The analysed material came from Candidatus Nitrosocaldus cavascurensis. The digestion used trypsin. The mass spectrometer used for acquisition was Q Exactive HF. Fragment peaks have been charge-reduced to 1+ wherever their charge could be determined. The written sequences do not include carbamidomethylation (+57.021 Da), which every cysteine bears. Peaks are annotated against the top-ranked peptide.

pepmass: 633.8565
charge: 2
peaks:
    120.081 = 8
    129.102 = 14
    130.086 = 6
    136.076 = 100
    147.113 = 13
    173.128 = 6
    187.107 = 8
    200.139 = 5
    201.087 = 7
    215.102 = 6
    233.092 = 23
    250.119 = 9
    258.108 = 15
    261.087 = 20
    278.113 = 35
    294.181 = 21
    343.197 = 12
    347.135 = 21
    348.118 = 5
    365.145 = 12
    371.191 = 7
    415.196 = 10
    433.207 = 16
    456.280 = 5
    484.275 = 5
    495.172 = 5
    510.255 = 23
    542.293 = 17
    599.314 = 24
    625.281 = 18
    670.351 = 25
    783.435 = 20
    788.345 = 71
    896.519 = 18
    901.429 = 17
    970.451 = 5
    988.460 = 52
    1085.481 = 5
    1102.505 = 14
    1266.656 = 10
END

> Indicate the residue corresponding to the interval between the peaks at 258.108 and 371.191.
That is a gap of 113.083, so it matches leucine or isoleucine (L/I) (residue mass 113.084).

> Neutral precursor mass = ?
(m/z − 1.00728) × 2 = 1265.698 Da.

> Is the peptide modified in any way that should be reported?
None to report.

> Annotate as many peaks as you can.
- 129.10: y1-18
- 130.09: y1-17
- 147.11: y1
- 187.11: y2-17
- 201.09: b2
- 258.11: b3
- 343.20: a4
- 371.19: b4
- 456.28: a5
- 484.28: b5
- 542.29: y6
- 599.31: y7
- 670.35: y8
- 783.44: y9
- 896.52: y10

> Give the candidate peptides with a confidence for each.
* AEGILIAGPPGSGK (confident, 99%)